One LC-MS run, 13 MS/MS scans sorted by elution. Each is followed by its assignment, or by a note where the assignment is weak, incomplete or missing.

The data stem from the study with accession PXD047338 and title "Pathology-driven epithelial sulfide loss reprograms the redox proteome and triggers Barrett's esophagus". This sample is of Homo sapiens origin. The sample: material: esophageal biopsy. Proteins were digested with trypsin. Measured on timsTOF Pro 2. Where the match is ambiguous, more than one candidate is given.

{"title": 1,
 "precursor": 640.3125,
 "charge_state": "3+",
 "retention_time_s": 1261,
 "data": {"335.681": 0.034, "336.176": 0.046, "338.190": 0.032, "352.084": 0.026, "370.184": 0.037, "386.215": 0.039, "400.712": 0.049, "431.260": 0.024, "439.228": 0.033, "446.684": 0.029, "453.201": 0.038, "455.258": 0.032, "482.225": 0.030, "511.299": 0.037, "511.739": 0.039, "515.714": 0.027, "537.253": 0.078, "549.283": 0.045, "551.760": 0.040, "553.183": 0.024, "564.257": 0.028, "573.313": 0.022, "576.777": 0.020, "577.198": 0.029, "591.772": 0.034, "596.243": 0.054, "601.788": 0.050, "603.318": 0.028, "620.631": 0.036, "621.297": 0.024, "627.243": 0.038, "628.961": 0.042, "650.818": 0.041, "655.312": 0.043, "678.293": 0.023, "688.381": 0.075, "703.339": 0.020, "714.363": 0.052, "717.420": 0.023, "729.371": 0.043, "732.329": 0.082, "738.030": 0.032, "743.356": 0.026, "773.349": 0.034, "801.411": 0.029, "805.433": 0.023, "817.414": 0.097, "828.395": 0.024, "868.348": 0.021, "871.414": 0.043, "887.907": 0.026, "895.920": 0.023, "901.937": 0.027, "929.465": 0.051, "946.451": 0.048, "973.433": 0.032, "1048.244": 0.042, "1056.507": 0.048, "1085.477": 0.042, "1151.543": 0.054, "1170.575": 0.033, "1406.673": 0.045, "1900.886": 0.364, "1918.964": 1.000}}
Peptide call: KW(diox)EQQLQEEQEQKR, probability 0.35
Ion assignments: y5-H2O^2+ 335.681 | y5-NH3^2+ 336.176 | b8^2+ 551.760 | y5 688.381 | b5 732.329 | y6 817.414 | b6-NH3 828.395 | y13^2+ 895.920 | y7 946.451 | y8-H2O 1056.507 | b8-NH3 1085.477 | y9-NH3 1170.575

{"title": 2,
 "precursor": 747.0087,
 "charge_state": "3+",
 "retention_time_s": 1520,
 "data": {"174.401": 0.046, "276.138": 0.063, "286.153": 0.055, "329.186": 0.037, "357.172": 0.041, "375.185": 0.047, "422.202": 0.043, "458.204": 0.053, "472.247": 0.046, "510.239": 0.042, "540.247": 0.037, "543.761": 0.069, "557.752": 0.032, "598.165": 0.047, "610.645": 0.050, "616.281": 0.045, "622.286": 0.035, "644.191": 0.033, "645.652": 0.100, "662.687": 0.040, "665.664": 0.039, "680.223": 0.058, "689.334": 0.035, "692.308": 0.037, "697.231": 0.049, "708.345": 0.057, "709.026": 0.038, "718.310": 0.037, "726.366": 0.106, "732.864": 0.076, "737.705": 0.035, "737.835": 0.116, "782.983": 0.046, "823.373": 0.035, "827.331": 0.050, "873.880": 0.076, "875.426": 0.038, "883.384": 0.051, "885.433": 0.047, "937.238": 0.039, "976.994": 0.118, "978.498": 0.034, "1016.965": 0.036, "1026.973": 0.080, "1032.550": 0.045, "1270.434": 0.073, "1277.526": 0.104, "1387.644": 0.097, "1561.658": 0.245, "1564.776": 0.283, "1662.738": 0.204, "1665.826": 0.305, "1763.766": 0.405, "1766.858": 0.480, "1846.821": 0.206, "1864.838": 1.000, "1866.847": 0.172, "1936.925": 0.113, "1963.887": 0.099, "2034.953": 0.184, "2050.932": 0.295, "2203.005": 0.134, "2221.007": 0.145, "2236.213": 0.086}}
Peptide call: STSVTTTSSASVTTTSNAS(ph)GRR, probability 0.15 or STSVTTTSSASVTTTS(ph)NASGRR, probability 0.10 or STSVTTTSSAS(ph)VTTTSNASGRR, probability 0.05
The doubt is over which residue is modified.
Ion assignments for the leading candidate: b4-H2O 357.172 | b4 375.185 | y14^2+ 737.835 | y16-NH3^2+ 823.373 | y17-NH3^2+ 873.880 | y20-H3PO4^2+ 976.994 | y20-H2O^2+ 1016.965 | y13 1387.644 | y16-H3PO4 1564.776 | y16 1662.738 | y17-H3PO4 1665.826 | y17 1763.766 | y18-H3PO4 1766.858 | y18-H2O 1846.821 | y18 1864.838 | y19 1963.887 | y20 2050.932

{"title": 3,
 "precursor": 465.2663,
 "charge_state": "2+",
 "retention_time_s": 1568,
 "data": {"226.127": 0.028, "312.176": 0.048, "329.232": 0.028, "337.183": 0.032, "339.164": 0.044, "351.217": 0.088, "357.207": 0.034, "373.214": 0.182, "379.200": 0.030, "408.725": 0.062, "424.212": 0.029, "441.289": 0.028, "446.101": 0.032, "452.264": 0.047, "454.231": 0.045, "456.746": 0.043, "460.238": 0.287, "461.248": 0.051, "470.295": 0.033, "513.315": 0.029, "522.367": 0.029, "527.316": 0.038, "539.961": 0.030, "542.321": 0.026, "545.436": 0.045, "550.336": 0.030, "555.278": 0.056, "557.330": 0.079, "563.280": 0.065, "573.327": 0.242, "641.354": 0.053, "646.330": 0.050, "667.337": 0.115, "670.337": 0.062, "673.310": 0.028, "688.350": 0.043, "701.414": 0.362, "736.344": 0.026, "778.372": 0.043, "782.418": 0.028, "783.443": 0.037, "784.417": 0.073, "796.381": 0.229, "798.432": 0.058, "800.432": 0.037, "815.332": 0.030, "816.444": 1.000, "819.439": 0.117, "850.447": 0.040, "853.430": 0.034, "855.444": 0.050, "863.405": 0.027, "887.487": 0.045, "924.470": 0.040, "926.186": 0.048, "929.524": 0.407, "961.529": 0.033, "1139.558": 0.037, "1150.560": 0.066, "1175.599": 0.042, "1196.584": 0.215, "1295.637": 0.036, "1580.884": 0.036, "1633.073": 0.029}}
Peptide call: IDKISPEK, probability 0.99
Ion assignments: y6^2+ 351.217 | b3 357.207 | y3 373.214 | y7^2+ 408.725 | y4 460.238 | b4 470.295 | b5 557.330 | y5 573.327 | y6 701.414 | y7-H2O 798.432 | y7 816.444 | precursor 929.524

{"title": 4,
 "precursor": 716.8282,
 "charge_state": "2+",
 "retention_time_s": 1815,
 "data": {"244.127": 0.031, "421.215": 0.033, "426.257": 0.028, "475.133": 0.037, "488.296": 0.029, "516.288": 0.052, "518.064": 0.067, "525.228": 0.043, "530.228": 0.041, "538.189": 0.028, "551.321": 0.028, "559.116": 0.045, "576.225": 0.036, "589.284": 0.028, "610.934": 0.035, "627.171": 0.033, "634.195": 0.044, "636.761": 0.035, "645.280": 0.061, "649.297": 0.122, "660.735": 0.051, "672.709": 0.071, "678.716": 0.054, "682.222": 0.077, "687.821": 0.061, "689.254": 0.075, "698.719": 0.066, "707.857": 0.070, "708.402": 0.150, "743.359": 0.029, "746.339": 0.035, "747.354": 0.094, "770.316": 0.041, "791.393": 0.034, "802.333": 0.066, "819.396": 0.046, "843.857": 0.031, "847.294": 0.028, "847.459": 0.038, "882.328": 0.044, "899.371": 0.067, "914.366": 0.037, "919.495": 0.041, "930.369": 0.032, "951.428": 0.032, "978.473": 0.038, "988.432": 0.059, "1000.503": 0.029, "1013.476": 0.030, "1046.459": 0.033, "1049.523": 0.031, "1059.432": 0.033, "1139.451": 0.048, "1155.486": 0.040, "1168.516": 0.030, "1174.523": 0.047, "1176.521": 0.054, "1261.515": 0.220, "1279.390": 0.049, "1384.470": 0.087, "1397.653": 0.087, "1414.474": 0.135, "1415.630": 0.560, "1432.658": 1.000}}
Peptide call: EKYIDQEELNK plus an aluminium ion in place of three protons (+23.958 Da), site not determined, probability 0.40
Ion assignments: y2-NH3 244.127 | b3 421.215 | b4-H2O 516.288 | y6-NH3 743.359 | y7-NH3 882.328 | y7 899.371 | b7 930.369 | b8 1059.432 | b9-NH3 1155.486 | precursor 1432.658

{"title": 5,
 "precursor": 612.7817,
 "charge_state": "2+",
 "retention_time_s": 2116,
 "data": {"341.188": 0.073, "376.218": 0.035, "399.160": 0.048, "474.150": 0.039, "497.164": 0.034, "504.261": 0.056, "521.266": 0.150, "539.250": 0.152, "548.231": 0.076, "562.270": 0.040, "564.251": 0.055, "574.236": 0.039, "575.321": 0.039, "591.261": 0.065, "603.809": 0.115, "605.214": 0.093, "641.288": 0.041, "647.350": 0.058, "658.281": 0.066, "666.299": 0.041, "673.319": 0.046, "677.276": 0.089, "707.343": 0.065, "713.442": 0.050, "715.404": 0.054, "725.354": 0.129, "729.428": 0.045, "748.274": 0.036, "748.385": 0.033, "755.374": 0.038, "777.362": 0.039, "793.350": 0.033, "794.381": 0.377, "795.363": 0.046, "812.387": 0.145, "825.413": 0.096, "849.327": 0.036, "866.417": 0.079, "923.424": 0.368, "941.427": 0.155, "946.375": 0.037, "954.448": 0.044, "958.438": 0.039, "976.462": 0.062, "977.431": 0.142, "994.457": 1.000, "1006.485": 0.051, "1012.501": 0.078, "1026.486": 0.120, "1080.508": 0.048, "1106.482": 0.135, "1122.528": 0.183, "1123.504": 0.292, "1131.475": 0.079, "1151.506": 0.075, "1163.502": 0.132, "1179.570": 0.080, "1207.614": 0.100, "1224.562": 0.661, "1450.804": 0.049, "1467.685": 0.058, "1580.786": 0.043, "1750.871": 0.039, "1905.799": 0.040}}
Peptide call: not identified

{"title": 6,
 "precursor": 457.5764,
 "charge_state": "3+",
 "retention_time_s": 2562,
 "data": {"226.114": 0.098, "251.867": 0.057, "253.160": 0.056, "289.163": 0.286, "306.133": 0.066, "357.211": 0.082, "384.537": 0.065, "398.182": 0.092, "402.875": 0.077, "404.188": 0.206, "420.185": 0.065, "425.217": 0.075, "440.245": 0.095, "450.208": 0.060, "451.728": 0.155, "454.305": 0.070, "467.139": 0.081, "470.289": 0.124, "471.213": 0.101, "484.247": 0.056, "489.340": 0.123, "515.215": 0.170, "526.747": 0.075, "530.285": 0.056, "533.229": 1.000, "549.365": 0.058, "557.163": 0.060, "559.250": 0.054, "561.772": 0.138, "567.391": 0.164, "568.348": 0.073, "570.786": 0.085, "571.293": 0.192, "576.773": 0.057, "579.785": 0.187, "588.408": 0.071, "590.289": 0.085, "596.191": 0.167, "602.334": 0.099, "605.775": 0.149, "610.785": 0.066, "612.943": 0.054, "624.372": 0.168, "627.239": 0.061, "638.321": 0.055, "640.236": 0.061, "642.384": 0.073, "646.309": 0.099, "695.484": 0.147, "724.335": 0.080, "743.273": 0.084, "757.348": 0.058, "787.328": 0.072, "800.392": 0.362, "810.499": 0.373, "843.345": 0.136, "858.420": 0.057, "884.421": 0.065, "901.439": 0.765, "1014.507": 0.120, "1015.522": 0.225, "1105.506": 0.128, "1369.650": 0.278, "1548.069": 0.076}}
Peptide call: DKILTATIEN(-nh3)NR, probability 0.45 or DKILTATIENN(-nh3)R, probability 0.05
The doubt is over which residue is modified.
Ion assignments for the leading candidate: y2 289.163 | b3 357.211 | b4 470.289 | y4 515.215 | b11-NH3^2+ 590.289 | b6-H2O 624.372 | b6 642.384 | y7 800.392 | y8-NH3 884.421 | y8 901.439 | y9 1014.507

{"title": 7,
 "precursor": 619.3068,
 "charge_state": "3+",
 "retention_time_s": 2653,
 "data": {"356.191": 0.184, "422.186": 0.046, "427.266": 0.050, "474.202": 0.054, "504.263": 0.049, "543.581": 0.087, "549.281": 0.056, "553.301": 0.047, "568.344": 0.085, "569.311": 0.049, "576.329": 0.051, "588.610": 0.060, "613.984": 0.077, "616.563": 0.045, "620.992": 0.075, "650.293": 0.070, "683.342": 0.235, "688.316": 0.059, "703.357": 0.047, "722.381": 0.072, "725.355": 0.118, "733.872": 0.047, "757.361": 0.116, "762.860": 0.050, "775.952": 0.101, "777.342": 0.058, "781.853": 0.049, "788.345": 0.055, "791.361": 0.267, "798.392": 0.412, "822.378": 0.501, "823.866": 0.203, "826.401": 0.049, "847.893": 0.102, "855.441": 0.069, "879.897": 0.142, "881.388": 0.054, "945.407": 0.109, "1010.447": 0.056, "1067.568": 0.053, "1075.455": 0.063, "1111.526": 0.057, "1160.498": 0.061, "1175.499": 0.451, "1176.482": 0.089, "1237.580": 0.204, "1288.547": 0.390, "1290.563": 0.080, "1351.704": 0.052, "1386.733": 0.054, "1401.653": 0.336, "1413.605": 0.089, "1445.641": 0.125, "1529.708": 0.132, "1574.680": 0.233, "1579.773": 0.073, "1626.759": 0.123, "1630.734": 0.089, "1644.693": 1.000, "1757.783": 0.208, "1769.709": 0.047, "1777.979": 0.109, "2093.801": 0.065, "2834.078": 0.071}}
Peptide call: VINQILTEM(ox)DGM(diox)STKK, probability 0.40
Ion assignments: internal INQ 356.191 | b5 568.344 | y6 683.342 | y14^2+ 822.378 | y8 945.407 | y9-CH4SO 1010.447 | y10 1175.499 | y12 1401.653 | y13 1529.708 | y14-NH3 1626.759

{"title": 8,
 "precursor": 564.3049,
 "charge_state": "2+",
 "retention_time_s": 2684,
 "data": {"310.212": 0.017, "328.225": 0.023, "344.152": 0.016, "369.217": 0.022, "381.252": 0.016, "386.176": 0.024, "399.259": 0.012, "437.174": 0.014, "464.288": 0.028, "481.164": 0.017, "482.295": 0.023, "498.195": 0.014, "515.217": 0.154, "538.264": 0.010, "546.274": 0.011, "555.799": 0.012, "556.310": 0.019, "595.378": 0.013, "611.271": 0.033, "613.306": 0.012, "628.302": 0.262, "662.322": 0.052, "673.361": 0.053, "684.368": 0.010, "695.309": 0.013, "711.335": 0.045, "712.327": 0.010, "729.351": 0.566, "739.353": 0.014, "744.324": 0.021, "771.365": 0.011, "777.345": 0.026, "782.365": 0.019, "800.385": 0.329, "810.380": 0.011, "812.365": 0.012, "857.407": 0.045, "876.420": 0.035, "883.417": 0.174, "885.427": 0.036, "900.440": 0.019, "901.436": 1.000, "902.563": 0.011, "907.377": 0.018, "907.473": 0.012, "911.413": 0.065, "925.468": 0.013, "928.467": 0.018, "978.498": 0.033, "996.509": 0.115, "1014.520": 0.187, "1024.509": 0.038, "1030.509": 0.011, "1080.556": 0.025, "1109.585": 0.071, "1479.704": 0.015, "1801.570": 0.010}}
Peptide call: ILTATIEN(-nh3)NR, probability 0.35 or ILTATIENN(-nh3)R, probability 0.35
The doubt is over which residue is modified.
Ion assignments for the leading candidate: b3-H2O 310.212 | b3 328.225 | b4-H2O 381.252 | y3 386.176 | b4 399.259 | b5-H2O 482.295 | y4-NH3 498.195 | y4 515.217 | b6-H2O 595.378 | y5-NH3 611.271 | y5 628.302 | y6-H2O 711.335 | y6-NH3 712.327 | y6 729.351 | y7 800.385 | y8-H2O 883.417 | y8 901.436 | y9-H2O 996.509 | y9 1014.520

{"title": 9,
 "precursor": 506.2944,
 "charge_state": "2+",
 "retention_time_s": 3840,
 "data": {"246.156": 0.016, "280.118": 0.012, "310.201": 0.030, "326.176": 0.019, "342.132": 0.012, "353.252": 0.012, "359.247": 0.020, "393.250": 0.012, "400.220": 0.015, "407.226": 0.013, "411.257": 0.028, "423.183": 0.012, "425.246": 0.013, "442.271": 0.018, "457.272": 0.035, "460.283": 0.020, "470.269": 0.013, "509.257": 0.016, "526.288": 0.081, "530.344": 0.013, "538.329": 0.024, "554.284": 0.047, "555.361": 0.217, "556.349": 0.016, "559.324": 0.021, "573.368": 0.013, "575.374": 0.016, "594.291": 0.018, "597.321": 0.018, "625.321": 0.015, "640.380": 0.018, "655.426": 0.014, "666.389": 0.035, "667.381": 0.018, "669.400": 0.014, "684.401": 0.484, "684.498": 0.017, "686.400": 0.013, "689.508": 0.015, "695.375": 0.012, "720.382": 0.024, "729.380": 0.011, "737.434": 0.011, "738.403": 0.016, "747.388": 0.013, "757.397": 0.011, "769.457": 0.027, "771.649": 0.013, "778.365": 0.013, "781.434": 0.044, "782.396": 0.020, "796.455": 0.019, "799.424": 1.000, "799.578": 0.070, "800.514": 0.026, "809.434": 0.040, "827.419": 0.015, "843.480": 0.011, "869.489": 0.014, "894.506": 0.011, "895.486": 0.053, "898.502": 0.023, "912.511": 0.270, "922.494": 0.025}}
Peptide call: no peptide assigned

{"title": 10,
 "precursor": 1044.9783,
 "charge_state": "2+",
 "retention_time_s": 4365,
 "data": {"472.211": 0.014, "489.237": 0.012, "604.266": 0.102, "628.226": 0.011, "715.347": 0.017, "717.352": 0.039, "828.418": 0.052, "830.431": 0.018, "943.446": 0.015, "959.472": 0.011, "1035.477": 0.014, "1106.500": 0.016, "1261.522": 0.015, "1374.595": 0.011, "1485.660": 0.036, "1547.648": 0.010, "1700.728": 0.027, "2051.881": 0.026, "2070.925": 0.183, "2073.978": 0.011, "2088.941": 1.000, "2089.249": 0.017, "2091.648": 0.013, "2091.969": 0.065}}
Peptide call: RAEDGSVIDYELIDQDAR + an aluminium ion in place of three protons (+23.958 Da) (site open), probability 0.90
Ion assignments: b4 472.211 | y4 489.237 | y5 604.266 | b7 715.347 | y6 717.352 | b8 828.418 | y7 830.431 | b9 943.446 | b10 1106.500 | y10 1261.522 | y11 1374.595 | b13 1485.660 | precursor 2088.941

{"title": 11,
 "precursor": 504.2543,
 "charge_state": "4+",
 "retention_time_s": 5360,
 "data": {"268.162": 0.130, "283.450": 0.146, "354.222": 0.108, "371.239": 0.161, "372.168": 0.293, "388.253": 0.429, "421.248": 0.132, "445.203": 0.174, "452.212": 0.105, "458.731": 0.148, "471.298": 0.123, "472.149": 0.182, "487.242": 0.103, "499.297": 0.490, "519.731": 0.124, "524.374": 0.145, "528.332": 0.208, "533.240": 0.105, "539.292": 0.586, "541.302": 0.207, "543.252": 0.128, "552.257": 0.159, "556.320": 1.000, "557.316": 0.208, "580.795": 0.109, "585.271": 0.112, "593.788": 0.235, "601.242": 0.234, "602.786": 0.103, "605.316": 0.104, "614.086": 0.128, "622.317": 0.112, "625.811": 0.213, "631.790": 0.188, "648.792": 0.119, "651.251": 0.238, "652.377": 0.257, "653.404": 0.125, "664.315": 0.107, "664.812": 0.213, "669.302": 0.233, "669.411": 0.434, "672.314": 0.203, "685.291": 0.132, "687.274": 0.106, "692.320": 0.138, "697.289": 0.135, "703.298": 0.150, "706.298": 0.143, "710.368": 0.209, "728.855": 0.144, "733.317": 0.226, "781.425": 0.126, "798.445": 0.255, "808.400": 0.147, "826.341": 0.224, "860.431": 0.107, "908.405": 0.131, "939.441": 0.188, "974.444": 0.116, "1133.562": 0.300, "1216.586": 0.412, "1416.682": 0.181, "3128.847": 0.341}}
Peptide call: none found

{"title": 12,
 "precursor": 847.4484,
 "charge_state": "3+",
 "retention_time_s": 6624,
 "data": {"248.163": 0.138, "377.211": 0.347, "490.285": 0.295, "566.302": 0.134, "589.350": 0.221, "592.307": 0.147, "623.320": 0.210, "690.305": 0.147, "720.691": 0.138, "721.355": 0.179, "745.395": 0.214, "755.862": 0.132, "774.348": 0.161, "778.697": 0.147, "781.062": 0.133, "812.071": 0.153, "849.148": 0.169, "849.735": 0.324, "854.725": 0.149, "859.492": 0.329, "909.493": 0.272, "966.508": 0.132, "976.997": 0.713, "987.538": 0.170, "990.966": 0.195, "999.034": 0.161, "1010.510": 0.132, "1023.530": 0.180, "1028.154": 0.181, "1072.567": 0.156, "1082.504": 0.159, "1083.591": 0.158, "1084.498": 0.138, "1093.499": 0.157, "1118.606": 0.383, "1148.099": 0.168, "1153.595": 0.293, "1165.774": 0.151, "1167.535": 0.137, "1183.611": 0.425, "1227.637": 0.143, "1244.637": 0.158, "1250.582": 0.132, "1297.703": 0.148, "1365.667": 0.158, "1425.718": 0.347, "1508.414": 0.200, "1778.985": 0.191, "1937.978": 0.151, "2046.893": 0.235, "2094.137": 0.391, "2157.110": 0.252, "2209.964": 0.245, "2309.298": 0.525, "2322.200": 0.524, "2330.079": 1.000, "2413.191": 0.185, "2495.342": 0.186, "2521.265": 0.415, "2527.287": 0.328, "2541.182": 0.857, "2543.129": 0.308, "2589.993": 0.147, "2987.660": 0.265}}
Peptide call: FASFIDKVQFLEQQNK(fo)VLETK, probability 0.85
Ion assignments: y2 248.163 | y4 490.285 | b5 566.302 | y5 589.350 | b10^2+ 592.307 | y7 859.492 | y8 987.538 | b10 1183.611 | y10-NH3 1227.637 | y10 1244.637 | b12 1425.718 | y19 2322.200

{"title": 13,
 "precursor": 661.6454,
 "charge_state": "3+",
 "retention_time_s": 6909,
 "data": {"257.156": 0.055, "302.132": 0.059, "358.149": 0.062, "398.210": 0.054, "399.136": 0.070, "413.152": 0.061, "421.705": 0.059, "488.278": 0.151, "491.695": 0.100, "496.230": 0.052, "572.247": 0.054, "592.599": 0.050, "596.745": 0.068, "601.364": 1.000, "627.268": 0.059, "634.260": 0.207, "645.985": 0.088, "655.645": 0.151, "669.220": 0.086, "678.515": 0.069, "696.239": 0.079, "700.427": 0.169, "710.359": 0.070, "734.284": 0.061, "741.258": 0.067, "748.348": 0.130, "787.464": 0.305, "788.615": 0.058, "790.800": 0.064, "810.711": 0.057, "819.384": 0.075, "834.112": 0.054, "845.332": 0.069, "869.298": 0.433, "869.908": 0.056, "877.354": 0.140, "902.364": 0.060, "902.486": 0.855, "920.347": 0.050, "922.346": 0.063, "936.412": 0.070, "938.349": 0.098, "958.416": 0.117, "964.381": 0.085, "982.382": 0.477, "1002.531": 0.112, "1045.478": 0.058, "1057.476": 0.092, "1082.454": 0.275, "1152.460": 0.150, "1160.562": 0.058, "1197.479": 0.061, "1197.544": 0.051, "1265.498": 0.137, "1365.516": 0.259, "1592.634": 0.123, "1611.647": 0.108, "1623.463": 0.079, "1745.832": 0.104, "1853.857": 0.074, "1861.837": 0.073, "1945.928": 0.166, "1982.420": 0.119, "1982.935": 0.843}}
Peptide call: no confident match